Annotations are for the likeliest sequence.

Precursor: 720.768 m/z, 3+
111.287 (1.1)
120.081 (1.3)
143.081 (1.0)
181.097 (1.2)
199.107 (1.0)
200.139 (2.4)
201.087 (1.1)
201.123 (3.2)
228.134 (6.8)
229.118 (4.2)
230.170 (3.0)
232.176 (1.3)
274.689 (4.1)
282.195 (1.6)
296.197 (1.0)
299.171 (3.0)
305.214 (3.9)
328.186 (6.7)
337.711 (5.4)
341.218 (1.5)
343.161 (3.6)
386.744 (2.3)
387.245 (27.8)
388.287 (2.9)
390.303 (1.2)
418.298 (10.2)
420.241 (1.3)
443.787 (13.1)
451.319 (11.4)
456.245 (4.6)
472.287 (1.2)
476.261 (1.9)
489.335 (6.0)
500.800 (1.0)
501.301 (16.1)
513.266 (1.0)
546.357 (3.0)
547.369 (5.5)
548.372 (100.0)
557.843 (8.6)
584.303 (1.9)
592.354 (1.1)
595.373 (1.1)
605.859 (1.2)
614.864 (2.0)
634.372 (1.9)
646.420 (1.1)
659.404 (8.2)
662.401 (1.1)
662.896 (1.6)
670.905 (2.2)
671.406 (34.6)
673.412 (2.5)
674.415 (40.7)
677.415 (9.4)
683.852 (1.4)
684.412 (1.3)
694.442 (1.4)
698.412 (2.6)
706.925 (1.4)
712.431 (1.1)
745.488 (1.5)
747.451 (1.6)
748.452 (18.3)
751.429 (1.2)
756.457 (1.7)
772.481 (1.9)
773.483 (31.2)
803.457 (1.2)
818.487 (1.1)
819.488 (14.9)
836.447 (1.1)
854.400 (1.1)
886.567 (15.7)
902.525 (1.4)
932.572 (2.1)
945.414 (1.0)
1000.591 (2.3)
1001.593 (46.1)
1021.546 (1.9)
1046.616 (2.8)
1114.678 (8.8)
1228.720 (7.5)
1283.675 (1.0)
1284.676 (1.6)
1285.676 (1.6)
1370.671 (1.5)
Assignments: y1 +K[TMTpro] 451.32, y2 +P 548.37, y2++ 274.69, y3 +E 677.42, y4 +A 748.45, y5 +A 819.49, y6 +L 932.57, y7 +N 1046.62, b1 +[TMTpro]-I 418.30, b2 +A 489.34, b3 +G 546.36, b4 +Q 674.42, b5 +V 773.48, b6 +L 886.57, b7 +D 1001.59, b8 +I 1114.68, b9 +N 1228.72, y3-H2O 659.40, b5-NH3 756.46, a1 390.30, a4 646.42, a5 745.49, int AA 143.08, int QV-CO 200.14, int AE 201.09, int LD-CO 201.12, int QV 228.13, int LD 229.12, int NLA 299.17, int VLD 328.19, int QVL 341.22, int DIN 343.16, int QVLD 456.25, whole tag 305.21
Proposed peptide: [TMTpro]-IAGQVLDINLAAEPK[TMTpro]
Conf.: almost certain, 99%
Matched intensity: 68%; Cleavages seen: 14 of 14; Source protein: Heterogeneous nuclear ribonucleoproteins C1/C2 (HNRNPC, P07910); Position in protein: 75-89; Residues the ladder does not order: none

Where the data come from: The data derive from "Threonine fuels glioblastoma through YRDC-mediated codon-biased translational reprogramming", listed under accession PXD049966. organism=Homo sapiens. Sample details: strain: GSC456; material: glioblastoma stem cells; health: glioblastoma; fraction: 04. The peptides come from proteins digested with trypsin. Spectra were acquired by HCD fragmentation; the instrument was Orbitrap Fusion Lumos.